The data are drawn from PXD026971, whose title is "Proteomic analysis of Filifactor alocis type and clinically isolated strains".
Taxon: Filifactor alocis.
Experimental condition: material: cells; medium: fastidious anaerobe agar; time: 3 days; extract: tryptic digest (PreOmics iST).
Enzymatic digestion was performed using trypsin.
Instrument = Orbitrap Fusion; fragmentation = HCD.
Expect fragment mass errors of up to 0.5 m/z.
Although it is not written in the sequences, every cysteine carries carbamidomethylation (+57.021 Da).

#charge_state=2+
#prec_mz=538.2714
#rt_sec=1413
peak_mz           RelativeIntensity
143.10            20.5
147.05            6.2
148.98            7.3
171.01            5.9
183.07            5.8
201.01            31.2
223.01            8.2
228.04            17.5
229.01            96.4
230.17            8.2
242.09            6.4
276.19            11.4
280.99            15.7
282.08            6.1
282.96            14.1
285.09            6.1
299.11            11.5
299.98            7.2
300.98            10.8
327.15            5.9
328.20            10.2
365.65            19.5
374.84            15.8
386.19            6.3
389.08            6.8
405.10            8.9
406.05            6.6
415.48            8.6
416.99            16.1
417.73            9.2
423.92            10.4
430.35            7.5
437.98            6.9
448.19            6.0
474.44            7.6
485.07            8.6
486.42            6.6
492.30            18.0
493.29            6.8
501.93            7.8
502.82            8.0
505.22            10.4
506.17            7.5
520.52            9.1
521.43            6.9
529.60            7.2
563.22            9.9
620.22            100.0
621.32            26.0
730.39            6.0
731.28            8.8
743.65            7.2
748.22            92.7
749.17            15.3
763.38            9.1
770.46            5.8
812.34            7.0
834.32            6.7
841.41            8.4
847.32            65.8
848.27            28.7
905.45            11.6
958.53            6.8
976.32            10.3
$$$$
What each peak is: a2 201.01; b2 229.01; y2 276.19; b3 328.20; y7(2+) 374.84; y3 405.10; y4 492.30; y4 M+1 493.29; y5 563.22; y6 620.22; y6 M+1 621.32; y7-H2O 730.39; y7-NH3 731.28; y7 748.22; y7 M+1 749.17; y8 847.32; y8 M+1 848.27; y9-H2O 958.53; y9 976.32
First choice: VEVQGASETR [firm, 99%]
Elemental formula: C43H74N14O18
Matched intensity: 59%
Bonds covered: 8 of 9
Residues whose order the peaks leave open: T9-R10